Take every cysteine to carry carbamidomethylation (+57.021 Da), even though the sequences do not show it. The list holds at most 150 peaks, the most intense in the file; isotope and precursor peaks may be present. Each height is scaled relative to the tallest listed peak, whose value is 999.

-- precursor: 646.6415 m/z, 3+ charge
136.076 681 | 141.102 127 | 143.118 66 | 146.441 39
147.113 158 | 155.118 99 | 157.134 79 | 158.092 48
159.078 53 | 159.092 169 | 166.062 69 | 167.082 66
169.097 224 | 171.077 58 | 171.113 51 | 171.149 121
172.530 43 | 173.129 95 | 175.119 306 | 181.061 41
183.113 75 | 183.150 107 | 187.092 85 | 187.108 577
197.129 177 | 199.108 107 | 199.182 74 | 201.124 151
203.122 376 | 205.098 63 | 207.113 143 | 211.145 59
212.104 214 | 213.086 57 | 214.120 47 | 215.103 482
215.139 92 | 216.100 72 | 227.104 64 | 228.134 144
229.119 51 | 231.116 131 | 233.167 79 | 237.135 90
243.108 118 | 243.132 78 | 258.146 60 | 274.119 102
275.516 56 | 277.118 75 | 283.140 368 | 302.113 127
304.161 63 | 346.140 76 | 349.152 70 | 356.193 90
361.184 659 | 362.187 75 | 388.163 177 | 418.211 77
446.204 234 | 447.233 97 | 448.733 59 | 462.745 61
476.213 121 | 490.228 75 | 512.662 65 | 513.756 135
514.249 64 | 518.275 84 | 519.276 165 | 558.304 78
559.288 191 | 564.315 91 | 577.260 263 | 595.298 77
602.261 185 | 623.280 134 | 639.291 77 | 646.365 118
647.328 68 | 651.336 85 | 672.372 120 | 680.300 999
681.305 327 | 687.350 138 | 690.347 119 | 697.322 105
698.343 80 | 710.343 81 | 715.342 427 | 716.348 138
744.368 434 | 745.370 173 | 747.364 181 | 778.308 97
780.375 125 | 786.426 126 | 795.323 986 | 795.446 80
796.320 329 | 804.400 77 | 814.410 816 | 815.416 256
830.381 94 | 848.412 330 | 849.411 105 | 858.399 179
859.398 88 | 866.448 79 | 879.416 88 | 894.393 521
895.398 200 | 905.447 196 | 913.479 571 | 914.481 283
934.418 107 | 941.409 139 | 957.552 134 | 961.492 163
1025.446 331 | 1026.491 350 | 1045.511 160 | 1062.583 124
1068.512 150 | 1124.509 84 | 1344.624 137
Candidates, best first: {"YSHVDLVVMVDGFDGER": 0.99}
Precursor mass error: +1.9 ppm; Bond coverage: 13 of 16; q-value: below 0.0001; Measured neutral mass: 1936.903 Da; Order not shown by the fragments: Y1-H3, V4-D5
Identified fragments:
175.119 → y1
304.161 → y2
361.184 → y3
476.213 → y4
623.280 → y5
680.300 → y6
795.323 → y7
894.393 → y8
1025.446 → y9
1124.509 → y10
388.163 → b3
602.261 → b5
715.342 → b6
814.410 → b7
913.479 → b8
158.092 → y1-NH3
778.308 → y7-NH3
879.416 → y16-NH3^2+
697.322 → b6-H2O
513.756 → b9-H2O^2+
780.375 → b14-H2O^2+
687.350 → a6
187.108 → internal-VD-CO
201.124 → internal-DL-CO
203.122 → internal-VM-CO
205.098 → internal-GF
215.103 → internal-VD
229.119 → internal-DL
231.116 → internal-VM
237.135 → internal-HV
136.076 → immonium Y
362.187 → y3 iso1
681.305 → y6 iso1
716.348 → b6 iso1
796.320 → y7 iso1
815.416 → b7 iso1
895.398 → y8 iso1
914.481 → b8 iso1

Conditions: enzyme=trypsin. Fragmentation was done with HCD.